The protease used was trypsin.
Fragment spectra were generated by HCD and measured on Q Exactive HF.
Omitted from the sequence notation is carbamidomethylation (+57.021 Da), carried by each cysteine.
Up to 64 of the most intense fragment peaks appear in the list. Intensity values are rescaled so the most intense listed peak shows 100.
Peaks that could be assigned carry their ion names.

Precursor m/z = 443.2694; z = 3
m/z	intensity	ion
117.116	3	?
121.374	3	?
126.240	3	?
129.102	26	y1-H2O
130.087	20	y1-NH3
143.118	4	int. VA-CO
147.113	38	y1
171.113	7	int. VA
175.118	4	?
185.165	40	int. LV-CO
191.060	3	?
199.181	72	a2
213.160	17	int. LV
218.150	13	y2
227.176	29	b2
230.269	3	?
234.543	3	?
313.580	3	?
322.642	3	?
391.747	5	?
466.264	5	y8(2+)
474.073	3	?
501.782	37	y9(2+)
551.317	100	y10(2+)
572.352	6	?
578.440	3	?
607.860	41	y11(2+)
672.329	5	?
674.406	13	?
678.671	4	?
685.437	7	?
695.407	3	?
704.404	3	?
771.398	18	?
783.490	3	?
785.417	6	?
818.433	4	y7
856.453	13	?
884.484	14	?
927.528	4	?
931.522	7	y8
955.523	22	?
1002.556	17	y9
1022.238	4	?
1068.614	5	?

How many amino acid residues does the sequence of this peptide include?
Peptide length = 12 residues.

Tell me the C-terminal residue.
It is lysine (K).

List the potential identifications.
ILVALDRSELAK (secure, 99%)

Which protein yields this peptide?
Universal stress protein Sll1388 (sll1388, P74148), residues 6 to 17.

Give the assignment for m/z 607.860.
m/z 607.860, ion y11(2+), the last 11 residues (LVALDRSELAK), charge 2+.

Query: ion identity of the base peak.
The peak at m/z 551.317 is y10(2+): the last 10 residues (VALDRSELAK), charge 2+.